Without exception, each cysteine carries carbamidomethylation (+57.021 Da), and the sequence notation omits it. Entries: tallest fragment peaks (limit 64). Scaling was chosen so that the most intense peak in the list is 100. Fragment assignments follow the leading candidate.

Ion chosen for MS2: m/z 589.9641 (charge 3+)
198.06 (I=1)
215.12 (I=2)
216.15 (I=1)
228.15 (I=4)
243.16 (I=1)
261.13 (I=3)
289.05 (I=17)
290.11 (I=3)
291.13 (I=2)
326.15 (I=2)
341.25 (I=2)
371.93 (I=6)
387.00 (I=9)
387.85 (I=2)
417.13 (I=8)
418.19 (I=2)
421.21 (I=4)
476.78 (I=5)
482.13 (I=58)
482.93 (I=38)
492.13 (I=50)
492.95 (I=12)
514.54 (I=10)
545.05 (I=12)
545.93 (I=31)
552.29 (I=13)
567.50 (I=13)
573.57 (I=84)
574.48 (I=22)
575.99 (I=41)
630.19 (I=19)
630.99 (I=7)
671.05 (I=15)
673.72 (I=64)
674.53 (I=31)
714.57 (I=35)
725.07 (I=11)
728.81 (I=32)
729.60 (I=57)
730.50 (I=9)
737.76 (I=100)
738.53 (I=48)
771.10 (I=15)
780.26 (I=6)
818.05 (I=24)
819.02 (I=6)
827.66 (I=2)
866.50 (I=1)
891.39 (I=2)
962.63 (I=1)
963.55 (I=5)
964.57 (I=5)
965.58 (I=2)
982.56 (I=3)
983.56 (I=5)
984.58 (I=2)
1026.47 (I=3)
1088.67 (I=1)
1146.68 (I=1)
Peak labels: 421.21 [y3 +FVR] | 492.13 [y4 +A] | 371.93 [y6^2 +HL] | 1088.67 [y10] | 545.05 [y10^2] | 671.05 [y12^2 +HD] | 714.57 [y13^2 +S] | 476.78 [y13^3] | 771.10 [y14^2 +L] | 514.54 [y14^3] | 827.66 [y15^2 +L] | 552.29 [y15^3] | 228.15 [b2 +(+43.01)-AL] | 341.25 [b3 +L] | 1026.47 [b10] | 983.56 [y9-H2O] | 492.95 [y4+i] | 984.58 [y9-H2O+i]
Peptide: (+43.01)-ALLSHDSGSDHLAFVR
Reliability: 0.75
Not ruled out: another sequence or form [0.25]
Precursor neutral mass: 1766.870 Da

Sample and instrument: Organisms in this study: Homo sapiens and Mus musculus. The sample: method: CID, ion trap MS/MS peak list (MaxQuant). Digestion of the proteins employed trypsin. Fragment m/z values are accurate only to about 0.5.